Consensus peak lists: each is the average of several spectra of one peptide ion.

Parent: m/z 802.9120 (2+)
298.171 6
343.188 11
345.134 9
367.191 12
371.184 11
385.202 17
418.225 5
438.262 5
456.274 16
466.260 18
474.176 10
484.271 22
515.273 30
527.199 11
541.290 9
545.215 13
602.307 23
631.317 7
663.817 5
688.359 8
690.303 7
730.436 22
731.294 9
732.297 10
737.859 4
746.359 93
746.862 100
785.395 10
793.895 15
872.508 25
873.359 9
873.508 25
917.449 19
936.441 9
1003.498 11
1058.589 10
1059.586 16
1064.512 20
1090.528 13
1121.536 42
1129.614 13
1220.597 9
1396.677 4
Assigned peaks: 418.225 y_4, 515.273 y_5, 602.307 y_6, 917.449 y_9, 1064.512 y_10, 1121.536 y_11, 1220.597 y_12, 746.359 y_15^2, 298.171 b_3, 385.202 b_4, 484.271 b_5, 541.290 b_6, 688.359 b_7, 1003.498 b_10, 1090.528 b_11, 367.191 b_4-H2O, 466.260 b_5-H2O, 456.274 a_5, 793.895 p-H2O^2, 371.184 internal-PSSV, 746.862 y_15^2 iso1
Assignment: IPSSVGFDSLSPEAAK (confidence 99%)
Modified residues: none | Formula: C71H113N17O25 | Theoretical neutral mass: 1603.8094 Da | Cleavages seen: 9 of 15 | Order taken from the database: P2-S3, D8-L10, E13-K16

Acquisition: Taxon: Zea mays. The fragments were produced by CID.